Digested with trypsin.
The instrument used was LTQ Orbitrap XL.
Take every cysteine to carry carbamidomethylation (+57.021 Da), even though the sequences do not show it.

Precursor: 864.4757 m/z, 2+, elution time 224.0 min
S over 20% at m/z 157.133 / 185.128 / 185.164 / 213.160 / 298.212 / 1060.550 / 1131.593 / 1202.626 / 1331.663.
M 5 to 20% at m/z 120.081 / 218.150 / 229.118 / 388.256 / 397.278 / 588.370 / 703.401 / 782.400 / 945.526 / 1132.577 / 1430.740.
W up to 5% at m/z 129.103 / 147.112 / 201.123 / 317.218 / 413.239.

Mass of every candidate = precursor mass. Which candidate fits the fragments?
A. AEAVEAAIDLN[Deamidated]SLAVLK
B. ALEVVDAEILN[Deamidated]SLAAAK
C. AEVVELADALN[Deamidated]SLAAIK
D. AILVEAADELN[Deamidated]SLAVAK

Candidate D. Totals of matched b and y ions: 1 for A, 4 for B, 1 for C and 15 for D.

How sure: almost certain, 99%
Interpreted peaks: 129.103 y1-18; 147.112 y1; 157.133 a2; 185.128 b2; 185.164 int LV-28; 201.123 y2-17; 213.160 int LV; 218.150 y2; 229.118 int VE; 298.212 b3; 317.218 y3; 388.256 y4; 397.278 b4; 413.239 int LVEA; 588.370 y6; 703.401 y7; 945.526 y9; 1060.550 y10; 1131.593 y11; 1202.626 y12; 1331.663 y13; 1430.740 y14